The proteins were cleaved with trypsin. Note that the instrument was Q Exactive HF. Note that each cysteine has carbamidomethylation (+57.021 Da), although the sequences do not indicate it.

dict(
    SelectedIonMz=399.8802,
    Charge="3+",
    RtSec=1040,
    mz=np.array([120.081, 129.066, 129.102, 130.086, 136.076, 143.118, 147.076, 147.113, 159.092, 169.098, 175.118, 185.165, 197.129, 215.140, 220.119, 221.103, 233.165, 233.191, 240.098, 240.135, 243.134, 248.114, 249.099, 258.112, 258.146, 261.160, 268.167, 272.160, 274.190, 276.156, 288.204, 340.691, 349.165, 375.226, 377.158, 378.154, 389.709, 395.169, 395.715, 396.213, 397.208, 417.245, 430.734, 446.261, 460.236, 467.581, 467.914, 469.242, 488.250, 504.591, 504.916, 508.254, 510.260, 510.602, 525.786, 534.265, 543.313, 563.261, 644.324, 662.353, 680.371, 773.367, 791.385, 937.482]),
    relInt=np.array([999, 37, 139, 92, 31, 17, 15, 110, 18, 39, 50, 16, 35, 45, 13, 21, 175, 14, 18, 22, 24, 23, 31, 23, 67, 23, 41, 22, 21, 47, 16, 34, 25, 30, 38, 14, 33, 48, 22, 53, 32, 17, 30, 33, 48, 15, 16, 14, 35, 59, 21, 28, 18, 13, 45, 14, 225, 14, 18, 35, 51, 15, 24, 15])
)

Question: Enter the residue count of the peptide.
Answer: 10 residues long.

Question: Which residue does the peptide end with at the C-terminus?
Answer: The residue is lysine (K).

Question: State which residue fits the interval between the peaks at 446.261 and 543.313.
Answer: A residue mass of 97.053, that of proline (P), matches the observed gap of 97.052.

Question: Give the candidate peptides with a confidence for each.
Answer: FLEQHPAVEK, almost certain

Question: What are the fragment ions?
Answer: 120.081 is immonium F; 129.102 is y1-H2O; 130.086 is y1-NH3; 147.113 is y1; 169.098 is int PA; 215.140 is int LE-CO; 233.165 is a2; 243.134 is int LE; 258.146 is y2-H2O; 261.160 is b2; 268.167 is int PAV; 272.160 is y5²⁺; 276.156 is y2; 340.691 is y6²⁺; 375.226 is y3; 377.158 is int EQH-H2O; 395.169 is int EQH; 395.715 is y7-H2O²⁺; 396.213 is y7-NH3²⁺; 397.208 is int PAVE; 446.261 is y4; 460.236 is y8-H2O²⁺; 469.242 is y8²⁺; 508.254 is int LEQH; 525.786 is y9²⁺; 543.313 is y5; 662.353 is y6-H2O; 680.371 is y6; 937.482 is y8

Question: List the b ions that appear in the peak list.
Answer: b2.